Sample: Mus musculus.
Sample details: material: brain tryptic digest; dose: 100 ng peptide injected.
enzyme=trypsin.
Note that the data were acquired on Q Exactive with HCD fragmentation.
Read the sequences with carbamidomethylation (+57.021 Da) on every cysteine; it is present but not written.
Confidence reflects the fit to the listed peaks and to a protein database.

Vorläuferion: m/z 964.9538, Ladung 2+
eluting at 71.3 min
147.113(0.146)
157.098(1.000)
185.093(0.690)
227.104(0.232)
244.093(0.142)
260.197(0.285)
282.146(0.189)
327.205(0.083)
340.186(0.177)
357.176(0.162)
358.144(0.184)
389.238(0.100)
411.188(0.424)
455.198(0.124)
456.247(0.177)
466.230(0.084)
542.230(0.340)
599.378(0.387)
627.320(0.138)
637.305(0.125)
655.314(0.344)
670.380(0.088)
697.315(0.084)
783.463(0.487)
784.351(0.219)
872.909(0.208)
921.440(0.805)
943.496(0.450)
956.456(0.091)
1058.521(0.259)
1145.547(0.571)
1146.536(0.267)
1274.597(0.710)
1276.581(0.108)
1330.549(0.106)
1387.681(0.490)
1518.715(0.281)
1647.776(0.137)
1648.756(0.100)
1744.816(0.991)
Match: SPPEMLESDCPSPLELK, very strong
Elemental formula: C82H133N19O30S2
Error: +1.2 ppm
Explained intensity: 88%
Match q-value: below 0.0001
Source protein: Dual specificity calcium/calmodulin-dependent 3',5'-cyclic nucleotide phosphodiesterase 1B (Pde1b, Q01065)
Measured neutral mass: 1927.893 Da
Order not fixed by the main ion series: P11-S12, P13-L14
Fragment annotation: 147.11 [y1], 260.20 [y2], 389.24 [y3], 599.38 [y5], 783.46 [y7], 943.50 [y8], 1058.52 [y9], 1145.55 [y10], 1274.60 [y11], 1387.68 [y12], 1518.72 [y13], 1647.78 [y14], 1744.82 [y15], 872.91 [y15^2], 921.44 [y16^2], 185.09 [b2], 282.15 [b3], 411.19 [b4], 542.23 [b5], 655.31 [b6], 784.35 [b7], 637.31 [b6-18], 157.10 [a2], 627.32 [a6], 227.10 [int(PE)], 340.19 [int(PLE)], 358.14 [int(PEM)], 455.20 [int(PPEM)]